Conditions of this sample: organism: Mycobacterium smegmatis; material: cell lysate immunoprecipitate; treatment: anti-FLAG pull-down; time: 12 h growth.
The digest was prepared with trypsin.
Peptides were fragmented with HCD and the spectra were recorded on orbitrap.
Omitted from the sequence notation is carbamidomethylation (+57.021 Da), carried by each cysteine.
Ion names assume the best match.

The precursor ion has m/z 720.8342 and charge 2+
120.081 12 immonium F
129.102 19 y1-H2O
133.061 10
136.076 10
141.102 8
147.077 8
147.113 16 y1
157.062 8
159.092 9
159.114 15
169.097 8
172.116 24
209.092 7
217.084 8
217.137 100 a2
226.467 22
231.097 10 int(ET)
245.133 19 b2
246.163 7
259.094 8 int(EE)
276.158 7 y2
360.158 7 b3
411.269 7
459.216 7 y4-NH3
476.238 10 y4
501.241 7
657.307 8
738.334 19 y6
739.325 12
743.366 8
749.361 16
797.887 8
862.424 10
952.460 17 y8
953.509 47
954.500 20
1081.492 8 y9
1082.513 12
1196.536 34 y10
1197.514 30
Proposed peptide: MIDETLFDAEEK
Probability: 99%
Calculated monoisotopic mass: 1439.6490 Da
Precursor mass error: +3.4 ppm
Intensity explained: 47%
Cleavages seen: 7 of 11
Neutral mass: 1439.654 Da
Stretches of unproven order: M1-I2, T5-L6, F7-D8, A9-E10